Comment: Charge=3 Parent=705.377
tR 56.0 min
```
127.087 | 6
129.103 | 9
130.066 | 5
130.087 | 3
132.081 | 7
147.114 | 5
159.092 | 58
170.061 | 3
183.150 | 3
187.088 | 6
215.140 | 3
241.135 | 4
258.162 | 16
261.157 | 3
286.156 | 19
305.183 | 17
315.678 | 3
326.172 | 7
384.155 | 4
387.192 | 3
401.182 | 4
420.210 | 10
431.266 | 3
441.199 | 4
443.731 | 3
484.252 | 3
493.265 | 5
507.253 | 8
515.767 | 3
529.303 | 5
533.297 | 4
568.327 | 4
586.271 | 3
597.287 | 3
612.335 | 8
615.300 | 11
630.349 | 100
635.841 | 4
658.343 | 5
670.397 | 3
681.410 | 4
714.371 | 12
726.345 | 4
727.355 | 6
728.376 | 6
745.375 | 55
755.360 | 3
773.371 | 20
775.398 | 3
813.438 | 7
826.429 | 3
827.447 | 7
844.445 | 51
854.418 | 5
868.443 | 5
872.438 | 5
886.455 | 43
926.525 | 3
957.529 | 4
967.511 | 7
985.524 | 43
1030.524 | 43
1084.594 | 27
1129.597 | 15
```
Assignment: SAIKEEDLVVWVDPLDGTK
Confidence: 99%
Molecular formula: C95H152N22O32; Monoisotopic mass: 2113.0943 Da; Intensity explained: 82%; Bonds covered: 13 of 18; Observed mass: 2113.109 Da; Order taken from the database: S1-E5, G17-T18
Marked peaks: 129.103 y1-H2O, 130.087 y1-NH3, 147.114 y1, 159.092 imm W, 258.162 int(VW-CO), 286.156 int(VW), 305.183 y3, 315.678 y6 2+, 326.172 int(DPL), 387.192 b7 2+, 401.182 int(WVD), 420.210 y4, 441.199 int(DPLD), 443.731 b8 2+, 493.265 b9 2+, 507.253 y9-NH3 2+, 515.767 y9 2+, 529.303 b5, 533.297 y5, 612.335 y6-H2O, 630.349 y6, 635.841 b11 2+, 658.343 b6, 745.375 y7, 755.360 b7-H2O, 773.371 b7, 826.429 y8-H2O, 844.445 y8, 868.443 b8-H2O, 886.455 b8, 957.529 a9, 967.511 b9-H2O, 985.524 b9, 1030.524 y9, 1084.594 b10, 1129.597 y10

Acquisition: Sample source (organism): Homo sapiens. Fragment ions were generated by HCD.